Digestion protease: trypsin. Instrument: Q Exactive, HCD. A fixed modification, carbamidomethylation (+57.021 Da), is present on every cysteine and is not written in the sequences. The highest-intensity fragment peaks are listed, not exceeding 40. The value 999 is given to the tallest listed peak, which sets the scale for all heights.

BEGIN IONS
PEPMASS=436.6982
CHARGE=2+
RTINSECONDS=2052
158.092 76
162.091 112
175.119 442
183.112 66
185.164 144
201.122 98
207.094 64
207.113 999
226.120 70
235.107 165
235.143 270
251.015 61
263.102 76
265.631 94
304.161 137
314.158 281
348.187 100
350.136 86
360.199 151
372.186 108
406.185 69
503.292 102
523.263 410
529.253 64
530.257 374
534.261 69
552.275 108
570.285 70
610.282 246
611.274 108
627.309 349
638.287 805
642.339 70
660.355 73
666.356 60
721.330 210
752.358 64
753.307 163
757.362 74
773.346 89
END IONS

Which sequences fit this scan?
SFDYGQR
ID confidence: fairly confident, 90%

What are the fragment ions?
158.092 -> y1-NH3, 175.119 -> y1, 207.113 -> a2, 235.107 -> b2, 263.102 -> internal-FD, 350.136 -> b3, 360.199 -> y3, 523.263 -> y4, 638.287 -> y5

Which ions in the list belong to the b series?
b2 and b3.

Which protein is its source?
7-cyano-7-deazaguanine synthase (queC, O67003), residues 35 to 41.

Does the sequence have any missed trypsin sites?
No missed sites.